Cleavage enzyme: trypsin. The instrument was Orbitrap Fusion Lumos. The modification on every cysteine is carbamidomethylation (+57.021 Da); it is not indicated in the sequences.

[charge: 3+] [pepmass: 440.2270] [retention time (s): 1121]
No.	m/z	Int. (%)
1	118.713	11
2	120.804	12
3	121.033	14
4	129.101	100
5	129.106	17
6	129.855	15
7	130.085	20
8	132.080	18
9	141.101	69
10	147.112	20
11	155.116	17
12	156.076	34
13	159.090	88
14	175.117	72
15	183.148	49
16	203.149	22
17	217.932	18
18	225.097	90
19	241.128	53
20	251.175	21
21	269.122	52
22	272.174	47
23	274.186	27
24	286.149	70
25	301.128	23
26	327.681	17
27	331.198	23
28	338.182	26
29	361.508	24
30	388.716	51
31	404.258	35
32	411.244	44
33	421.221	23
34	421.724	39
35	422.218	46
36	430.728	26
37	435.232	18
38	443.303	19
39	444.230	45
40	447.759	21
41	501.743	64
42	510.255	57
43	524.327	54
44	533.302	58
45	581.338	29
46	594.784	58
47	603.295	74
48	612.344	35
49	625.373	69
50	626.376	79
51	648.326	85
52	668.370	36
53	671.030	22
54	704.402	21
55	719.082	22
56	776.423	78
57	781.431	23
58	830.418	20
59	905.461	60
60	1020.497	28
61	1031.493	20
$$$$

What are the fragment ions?
175.117: y1 | 404.258: y3 | 533.302: y4 | 648.326: y5 | 776.423: y6 | 388.716: y6++ | 905.461: y7 | 510.255: y8++ | 603.295: y9++ | 444.230: y7-H2O++ | 501.743: y8-NH3++ | 594.784: y9-NH3++ | 272.174: a2 | 159.090: imm(W)

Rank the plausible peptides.
IWNEKDETKR
Estimated probability: 0.99
Competing matches: nothing close

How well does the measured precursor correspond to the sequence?
The computed m/z is 440.2298; the error is therefore -6.5 ppm.